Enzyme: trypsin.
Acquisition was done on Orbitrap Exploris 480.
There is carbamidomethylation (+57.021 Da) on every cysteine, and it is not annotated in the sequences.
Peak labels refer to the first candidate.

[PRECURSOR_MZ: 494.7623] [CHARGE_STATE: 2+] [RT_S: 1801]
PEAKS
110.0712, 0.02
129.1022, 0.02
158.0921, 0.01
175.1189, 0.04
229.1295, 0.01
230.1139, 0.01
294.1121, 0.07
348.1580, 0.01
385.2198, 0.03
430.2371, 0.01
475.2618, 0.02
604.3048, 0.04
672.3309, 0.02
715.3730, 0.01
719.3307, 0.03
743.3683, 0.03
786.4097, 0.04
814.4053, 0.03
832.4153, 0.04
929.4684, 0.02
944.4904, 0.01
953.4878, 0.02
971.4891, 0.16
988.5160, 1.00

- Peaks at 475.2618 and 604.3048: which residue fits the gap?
  For a gap of 129.0430, the match is glutamate (E), with residue mass 129.0426.

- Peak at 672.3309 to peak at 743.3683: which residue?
  Observed difference: 71.0374. Matching residue: alanine (A). Residue mass: 71.0371.

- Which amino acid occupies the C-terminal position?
  R, that is, arginine.

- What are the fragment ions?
  158.0921 y1-NH3, 175.1189 y1, 229.1295 y2-NH3, 385.2198 b3, 475.2618 y5, 604.3048 y6, 672.3309 b6, 715.3730 a7, 719.3307 y7, 743.3683 b7, 786.4097 a8, 814.4053 b8, 832.4153 y8, 988.5160 precursor

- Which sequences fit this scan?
  RLDETGAAR [very high, 99%]

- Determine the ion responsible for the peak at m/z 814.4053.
  At m/z 814.4053 the ion is b8, which denotes the first 8 residues (RLDETGAA), charge 1+.

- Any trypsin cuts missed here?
  The chain stayed uncut after R1, which makes 1.

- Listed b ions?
  b3, b6, b7 and b8.

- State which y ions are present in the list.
  y1, y5, y6, y7 and y8.